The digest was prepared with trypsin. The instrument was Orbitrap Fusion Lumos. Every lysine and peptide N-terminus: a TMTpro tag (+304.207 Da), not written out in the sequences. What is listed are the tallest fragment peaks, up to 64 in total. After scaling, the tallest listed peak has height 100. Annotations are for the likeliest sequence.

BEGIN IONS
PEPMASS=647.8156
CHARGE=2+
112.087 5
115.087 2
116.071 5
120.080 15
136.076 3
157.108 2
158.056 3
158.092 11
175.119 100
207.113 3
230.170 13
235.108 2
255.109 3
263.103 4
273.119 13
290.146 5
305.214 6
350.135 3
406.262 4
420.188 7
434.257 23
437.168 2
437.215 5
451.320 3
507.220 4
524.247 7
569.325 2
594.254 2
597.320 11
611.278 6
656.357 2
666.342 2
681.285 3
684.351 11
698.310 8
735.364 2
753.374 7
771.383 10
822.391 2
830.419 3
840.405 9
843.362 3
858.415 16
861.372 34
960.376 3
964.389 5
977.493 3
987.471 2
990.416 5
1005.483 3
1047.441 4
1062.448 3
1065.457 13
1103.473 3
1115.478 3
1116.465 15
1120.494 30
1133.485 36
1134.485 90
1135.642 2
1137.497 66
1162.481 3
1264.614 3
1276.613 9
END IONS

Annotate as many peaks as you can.
175.119 -> y1; 290.146 -> y2; 437.215 -> y3; 524.247 -> y4; 611.278 -> y5; 698.310 -> y6; 861.372 -> y7; 434.257 -> b1; 597.320 -> b2; 684.351 -> b3; 771.383 -> b4; 858.415 -> b5; 1005.483 -> b6; 157.108 -> y1-H2O; 158.092 -> y1-NH3; 273.119 -> y2-NH3; 420.188 -> y3-NH3; 507.220 -> y4-NH3; 594.254 -> y5-NH3; 681.285 -> y6-NH3; 843.362 -> y7-H2O; 666.342 -> b3-H2O; 753.374 -> b4-H2O; 840.405 -> b5-H2O; 987.471 -> b6-H2O; 406.262 -> a1; 569.325 -> a2; 656.357 -> a3; 830.419 -> a5; 977.493 -> a6; 207.113 -> int(SF-CO); 235.108 -> int(SF); 263.103 -> int(FD); 350.135 -> int(SFD); 437.168 -> int(SSFD); 112.087 -> Imm-R-NH3; 120.080 -> Imm-F; 136.076 -> Imm-Y; 305.214 -> whole tag

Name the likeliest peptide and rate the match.
EYSSSFDR, 99%

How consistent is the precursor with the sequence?
m/z (calc) = 647.8154; error = +0.4 ppm.